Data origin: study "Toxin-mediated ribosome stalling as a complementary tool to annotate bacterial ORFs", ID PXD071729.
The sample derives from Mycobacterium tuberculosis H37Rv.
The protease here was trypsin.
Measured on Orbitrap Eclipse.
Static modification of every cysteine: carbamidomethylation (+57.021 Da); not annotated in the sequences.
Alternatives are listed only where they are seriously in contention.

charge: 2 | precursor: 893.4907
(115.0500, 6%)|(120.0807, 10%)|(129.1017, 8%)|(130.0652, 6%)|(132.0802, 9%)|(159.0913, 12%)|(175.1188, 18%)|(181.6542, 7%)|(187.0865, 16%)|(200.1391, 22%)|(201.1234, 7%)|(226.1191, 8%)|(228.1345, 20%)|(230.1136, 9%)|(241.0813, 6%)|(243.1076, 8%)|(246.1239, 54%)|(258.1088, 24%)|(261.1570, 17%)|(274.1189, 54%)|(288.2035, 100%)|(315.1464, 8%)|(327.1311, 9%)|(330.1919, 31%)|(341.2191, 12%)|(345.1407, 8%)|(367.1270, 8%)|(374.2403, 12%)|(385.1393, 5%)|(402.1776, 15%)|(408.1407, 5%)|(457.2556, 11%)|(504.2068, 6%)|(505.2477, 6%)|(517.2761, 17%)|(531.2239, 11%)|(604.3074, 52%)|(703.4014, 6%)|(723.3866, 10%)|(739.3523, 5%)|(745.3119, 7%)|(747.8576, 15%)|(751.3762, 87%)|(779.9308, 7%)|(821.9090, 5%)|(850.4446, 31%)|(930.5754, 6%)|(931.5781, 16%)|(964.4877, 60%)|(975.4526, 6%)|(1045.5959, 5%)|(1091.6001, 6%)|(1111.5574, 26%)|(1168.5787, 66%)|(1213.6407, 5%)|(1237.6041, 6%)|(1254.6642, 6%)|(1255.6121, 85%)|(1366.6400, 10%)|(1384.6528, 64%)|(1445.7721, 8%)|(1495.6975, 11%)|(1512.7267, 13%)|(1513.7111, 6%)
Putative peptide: NLLSQNADKVETVINK [0.90]
PTMs: none; Elemental formula: C76H132N22O27; Theoretical neutral mass: 1784.9632 Da; Intensity explained: 11%; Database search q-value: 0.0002; Source protein: Antitoxin Rv0909 (Rv0909, P9WJ07); Residues: 9-24; Species: Mycobacterium tuberculosis; Neutral mass: 1784.967 Da
Labelled peaks: 129.1017 y1-18, 200.1391 a2, 228.1345 b2, 261.1570 y2, 341.2191 b3, 374.2403 y3, 703.4014 y6, 723.3866 y13(2+), 779.9308 y14(2+), 930.5754 y8, 1045.5959 y9, 1213.6407 y11-17, 1445.7721 y13
Apparently also in the isolation window: SWQESGFNVFSGGDLR, charge 2, m/z 893.41; its peaks: 175.1188 y1, 274.1189 b2, 288.2035 y2, 402.1776 b3, 517.2761 y5, 531.2239 b4, 604.3074 y6, 751.3762 y7, 850.4446 y8, 964.4877 y9, 1111.5574 y10, 1168.5787 y11, 1255.6121 y12, 1384.6528 y13